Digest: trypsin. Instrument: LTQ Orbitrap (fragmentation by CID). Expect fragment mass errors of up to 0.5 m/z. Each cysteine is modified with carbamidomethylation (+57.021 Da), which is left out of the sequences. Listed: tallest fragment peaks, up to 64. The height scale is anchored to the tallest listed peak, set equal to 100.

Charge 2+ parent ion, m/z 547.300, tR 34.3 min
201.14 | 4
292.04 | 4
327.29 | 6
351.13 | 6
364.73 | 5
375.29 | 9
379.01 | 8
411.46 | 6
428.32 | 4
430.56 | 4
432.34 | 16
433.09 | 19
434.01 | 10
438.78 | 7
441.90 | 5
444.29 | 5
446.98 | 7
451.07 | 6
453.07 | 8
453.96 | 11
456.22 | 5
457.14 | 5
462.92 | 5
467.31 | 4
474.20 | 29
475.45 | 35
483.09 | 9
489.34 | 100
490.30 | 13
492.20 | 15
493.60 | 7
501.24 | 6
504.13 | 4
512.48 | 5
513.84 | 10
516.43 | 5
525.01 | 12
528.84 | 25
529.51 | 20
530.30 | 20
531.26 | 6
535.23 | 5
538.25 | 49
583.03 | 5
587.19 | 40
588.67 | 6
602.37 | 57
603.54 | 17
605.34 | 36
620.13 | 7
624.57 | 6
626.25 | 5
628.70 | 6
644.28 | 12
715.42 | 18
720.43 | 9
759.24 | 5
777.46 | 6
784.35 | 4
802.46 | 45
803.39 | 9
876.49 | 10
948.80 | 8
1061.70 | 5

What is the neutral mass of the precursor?
That works out to 1092.585 Da: (m/z − 1.00728) × 2.

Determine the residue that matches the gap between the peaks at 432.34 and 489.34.
Observed 57.00, residue mass 57.02, matched to glycine (G).

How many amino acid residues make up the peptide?
11 residues.

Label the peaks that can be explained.
y4+ 432.34 | y5+ 489.34 | y6+ 602.37 | y7+ 715.42 | y8+ 802.46 | y9++ 475.45 | b3+ 292.04 | b5+ 492.20 | b6+ 605.34 | b8+ 777.46 | b9+ 876.49 | y2-NH3+ 201.14 | b5-H2O+ 474.20 | b7-H2O+ 644.28 | a4+ 351.13 | parent-H2O++ 538.25 | y5+ isotope 490.30 | y6+ isotope 603.54 | y8+ isotope 803.39

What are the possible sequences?
SGFSLLGDVAK - confident, 99%

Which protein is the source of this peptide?
Importin 1 (Tb09.211.4360, Q38D75), residues 719 to 729.

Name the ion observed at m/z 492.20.
mz=492.20; ion=b5+; description=the first 5 residues (SGFSL), charge 1+